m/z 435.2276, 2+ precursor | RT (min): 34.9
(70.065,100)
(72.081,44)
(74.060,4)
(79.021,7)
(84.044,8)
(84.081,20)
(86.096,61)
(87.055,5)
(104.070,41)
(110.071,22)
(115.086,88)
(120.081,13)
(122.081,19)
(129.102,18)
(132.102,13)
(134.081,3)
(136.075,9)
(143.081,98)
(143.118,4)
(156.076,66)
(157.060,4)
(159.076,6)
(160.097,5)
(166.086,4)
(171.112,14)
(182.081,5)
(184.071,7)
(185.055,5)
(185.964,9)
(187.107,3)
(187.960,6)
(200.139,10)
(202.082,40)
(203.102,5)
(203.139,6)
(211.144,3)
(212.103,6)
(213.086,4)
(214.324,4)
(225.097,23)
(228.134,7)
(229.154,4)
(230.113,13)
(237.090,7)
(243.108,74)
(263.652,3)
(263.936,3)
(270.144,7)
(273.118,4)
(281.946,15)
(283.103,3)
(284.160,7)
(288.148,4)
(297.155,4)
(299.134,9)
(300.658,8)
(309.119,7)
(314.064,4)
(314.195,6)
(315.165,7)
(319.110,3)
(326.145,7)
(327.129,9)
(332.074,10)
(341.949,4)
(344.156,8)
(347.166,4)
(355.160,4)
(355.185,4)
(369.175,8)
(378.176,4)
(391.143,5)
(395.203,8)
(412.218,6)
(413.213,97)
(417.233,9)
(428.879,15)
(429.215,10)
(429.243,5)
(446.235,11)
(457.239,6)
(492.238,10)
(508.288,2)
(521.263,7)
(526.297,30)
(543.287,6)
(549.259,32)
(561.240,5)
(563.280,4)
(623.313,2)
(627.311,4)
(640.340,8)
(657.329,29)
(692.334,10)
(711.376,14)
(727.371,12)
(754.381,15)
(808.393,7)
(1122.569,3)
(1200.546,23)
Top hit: AASNIGISH (confidence 99%)
Mods: none | Molecular formula: C36H60N12O13 | Calculated monoisotopic mass: 868.4403 Da | Bond coverage: 6 of 8 | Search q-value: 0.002 | Taxon: Homo sapiens | Measured neutral mass: 868.441 Da
Ions assigned: {"86.10": "immonium L/I", "87.06": "immonium N", "110.07": "immonium H", "115.09": "a2", "143.08": "b2", "143.12": "IG-CO internal", "156.08": "y1", "159.08": "AS internal", "171.11": "IG internal", "184.07": "SN-H2O internal", "200.14": "NI-CO internal", "202.08": "SN internal", "212.10": "b3-H2O", "225.10": "y2-H2O", "228.13": "NI internal", "230.11": "b3", "243.11": "y2", "263.65": "y5^2", "273.12": "ASN internal", "297.16": "SNI-H2O internal", "315.17": "SNI internal", "326.15": "b4-H2O", "327.13": "b4-NH3", "344.16": "b4", "355.19": "y7-H2O^2", "395.20": "y4-H2O", "413.21": "y4", "429.24": "a5", "457.24": "b5", "508.29": "y5-H2O", "526.30": "y5", "623.31": "y6-NH3", "640.34": "y6", "727.37": "y7"}

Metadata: The study covers Homo sapiens and Human immunodeficiency virus 1. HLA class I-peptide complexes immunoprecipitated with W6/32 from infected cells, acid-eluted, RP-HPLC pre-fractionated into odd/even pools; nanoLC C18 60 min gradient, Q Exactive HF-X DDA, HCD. Experimental condition: strain: CD4.221-C*12:02; material: B lymphoblastoid cells; treatment: HIV-1 NL4-3 infection; genotype: virus wild type; time: 3 days post infection; extract: HLA class I peptides (W6/32 immunoprecipitation); fraction: even fraction pool. Protease digestion: not performed.